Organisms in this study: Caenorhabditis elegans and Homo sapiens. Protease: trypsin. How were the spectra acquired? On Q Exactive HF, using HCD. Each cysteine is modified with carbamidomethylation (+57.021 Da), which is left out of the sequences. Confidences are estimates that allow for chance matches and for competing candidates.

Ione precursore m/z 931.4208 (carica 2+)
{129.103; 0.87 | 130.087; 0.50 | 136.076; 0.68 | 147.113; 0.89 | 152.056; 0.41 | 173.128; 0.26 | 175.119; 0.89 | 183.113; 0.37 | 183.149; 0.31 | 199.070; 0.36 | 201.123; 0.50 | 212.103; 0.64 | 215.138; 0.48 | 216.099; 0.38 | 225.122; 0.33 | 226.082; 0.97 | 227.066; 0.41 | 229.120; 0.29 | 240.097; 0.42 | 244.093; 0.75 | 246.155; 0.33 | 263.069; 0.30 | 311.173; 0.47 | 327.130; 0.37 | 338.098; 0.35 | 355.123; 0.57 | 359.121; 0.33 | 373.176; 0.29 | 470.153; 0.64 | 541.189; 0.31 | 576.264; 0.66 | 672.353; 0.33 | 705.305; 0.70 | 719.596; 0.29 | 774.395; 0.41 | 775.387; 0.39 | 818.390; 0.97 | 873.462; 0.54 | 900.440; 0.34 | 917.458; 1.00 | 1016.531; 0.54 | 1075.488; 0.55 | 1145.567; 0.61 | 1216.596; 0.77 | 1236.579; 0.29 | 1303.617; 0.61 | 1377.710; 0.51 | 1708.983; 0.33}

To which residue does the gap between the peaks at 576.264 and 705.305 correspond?
Observed 129.041, residue mass 129.043, matched to glutamate (E).

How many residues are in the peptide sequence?
17 residues.

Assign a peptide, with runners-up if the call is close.
ENEDASAEVVIENAEDK (confidence 0.99)

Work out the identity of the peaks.
917.458 y8, 818.390 y7, 226.082 b2-18, 147.113 y1, 129.103 y1-18, 1216.596 y11, 244.093 b2, 705.305 y6, 576.264 y5, 470.153 b4-18, 1145.567 y10, 355.123 b3-18, 1016.531 y9, 130.087 y1-17, 201.123 int. EV-28, 227.066 b2-17, 216.099 a2, 359.121 int. NED, 541.189 b5-18, 373.176 y3-18, 229.120 int. EV

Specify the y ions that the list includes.
y1, y5, y6, y7, y8, y9, y10 and y11.

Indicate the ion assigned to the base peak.
m/z 917.458 corresponds to y8, i.e. the last 8 residues (VIENAEDK), charge 1+.